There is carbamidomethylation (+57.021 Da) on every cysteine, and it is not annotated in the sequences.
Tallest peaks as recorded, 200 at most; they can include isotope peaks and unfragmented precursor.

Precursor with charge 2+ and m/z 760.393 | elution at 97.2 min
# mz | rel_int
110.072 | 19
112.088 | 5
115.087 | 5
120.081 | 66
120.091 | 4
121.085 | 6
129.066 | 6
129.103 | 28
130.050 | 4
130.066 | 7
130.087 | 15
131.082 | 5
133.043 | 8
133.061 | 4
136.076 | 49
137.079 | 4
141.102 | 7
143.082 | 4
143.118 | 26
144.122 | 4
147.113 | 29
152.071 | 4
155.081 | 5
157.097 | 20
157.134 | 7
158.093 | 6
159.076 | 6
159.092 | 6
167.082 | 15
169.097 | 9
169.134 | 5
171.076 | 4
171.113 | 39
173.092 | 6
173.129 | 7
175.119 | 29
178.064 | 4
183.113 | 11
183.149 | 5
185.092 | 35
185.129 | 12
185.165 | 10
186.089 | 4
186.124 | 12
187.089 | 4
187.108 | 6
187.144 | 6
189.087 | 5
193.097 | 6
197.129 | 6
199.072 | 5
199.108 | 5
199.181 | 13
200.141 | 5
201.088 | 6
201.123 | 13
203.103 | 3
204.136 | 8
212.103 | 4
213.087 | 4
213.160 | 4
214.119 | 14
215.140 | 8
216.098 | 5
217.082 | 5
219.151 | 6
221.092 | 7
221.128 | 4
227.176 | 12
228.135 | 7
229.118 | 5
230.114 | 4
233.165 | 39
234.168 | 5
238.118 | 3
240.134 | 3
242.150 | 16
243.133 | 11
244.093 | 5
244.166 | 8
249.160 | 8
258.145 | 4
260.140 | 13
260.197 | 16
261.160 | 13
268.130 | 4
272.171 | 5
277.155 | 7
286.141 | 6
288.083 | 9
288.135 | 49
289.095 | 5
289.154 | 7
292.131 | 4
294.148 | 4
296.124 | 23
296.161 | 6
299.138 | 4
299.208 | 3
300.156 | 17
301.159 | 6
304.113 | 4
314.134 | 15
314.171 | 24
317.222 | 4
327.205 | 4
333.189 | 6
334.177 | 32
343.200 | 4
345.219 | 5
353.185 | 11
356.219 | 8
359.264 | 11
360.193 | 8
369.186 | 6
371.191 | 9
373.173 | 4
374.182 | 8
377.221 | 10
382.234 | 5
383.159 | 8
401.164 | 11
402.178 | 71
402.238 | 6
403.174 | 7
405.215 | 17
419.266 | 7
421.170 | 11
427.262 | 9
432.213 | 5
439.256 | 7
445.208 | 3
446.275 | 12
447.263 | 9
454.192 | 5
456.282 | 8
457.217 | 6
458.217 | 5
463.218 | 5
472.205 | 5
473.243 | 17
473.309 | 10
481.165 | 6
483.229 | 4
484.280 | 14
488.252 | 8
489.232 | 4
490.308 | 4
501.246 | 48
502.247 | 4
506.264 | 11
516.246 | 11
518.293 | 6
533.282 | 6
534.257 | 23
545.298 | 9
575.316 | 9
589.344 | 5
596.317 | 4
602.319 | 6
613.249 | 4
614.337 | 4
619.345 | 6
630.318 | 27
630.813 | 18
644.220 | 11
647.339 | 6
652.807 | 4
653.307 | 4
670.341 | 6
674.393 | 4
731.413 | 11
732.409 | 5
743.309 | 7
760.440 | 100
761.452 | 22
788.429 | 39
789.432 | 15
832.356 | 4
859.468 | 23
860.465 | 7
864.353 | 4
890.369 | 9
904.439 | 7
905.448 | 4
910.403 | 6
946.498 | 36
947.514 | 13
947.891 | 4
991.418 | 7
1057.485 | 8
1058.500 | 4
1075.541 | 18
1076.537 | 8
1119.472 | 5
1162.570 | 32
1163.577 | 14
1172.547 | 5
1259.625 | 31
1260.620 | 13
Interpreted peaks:
ion	m/z
y(1)	175.119
y(3)	333.189
y(4)	446.275
y(5)	575.316
y(7)	731.413
y(8)	788.429
y(9)	859.468
y(10)	946.498
y(11)	1075.541
y(12)	1162.570
y(13)	1259.625
y(13)++	630.318
b(2)	261.160
y(1)-NH3	158.093
a(2)	233.165
AGG internal	186.089
GGV internal	214.119
SAG internal	216.098
GVE-H2O internal	268.130
GVE internal	286.141
PSE-H2O internal	296.124
SES internal	304.113
PSE internal	314.134
PSESA internal	472.205
imm R-NH3	112.088
imm F	120.081
imm F 13C	121.085
a(2) 13C	234.168
y(13)++ 13C	630.813
y(8) 13C	789.432
y(9) 13C	860.465
y(11) 13C	1076.537
y(12) 13C	1163.577
y(13) 13C	1260.620
Ranked matches: {"FLPSESAGGVELSAR": "99%"}
Matched intensity: 26%; Species: Caenorhabditis elegans; Measured neutral mass: 1518.771 Da; Specificity: one end was not made by the enzyme

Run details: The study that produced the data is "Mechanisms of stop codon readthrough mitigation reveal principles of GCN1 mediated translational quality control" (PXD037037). The study's record names Caenorhabditis elegans and Homo sapiens. The digestion used trypsin. Instrument: Q Exactive HF, HCD.